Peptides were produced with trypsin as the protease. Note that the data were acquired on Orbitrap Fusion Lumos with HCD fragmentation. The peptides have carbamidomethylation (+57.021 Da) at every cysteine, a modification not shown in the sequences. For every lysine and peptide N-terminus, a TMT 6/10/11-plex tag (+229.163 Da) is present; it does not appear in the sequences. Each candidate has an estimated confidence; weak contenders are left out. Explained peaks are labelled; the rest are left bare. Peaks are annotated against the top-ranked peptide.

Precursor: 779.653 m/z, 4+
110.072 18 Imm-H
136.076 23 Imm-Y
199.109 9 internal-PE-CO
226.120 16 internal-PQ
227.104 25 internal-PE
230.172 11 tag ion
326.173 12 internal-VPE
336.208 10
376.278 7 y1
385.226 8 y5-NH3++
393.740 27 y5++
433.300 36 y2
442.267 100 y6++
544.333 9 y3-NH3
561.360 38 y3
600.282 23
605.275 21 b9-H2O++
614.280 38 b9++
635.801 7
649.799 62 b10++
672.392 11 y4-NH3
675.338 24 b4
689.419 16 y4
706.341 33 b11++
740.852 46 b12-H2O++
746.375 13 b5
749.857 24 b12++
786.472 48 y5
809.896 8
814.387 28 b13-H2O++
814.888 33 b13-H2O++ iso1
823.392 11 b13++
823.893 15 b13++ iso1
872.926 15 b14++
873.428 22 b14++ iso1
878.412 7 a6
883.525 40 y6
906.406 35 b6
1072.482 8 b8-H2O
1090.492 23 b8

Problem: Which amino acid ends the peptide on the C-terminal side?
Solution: Lysine (K)

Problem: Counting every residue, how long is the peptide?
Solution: Number of residues: 24.

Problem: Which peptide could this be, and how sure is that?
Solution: ACVDACPSHAISFVPEVYPPQQGK, 0.99

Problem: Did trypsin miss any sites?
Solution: The peptide contains none.

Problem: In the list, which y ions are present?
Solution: y1, y2, y3, y4, y5 and y6.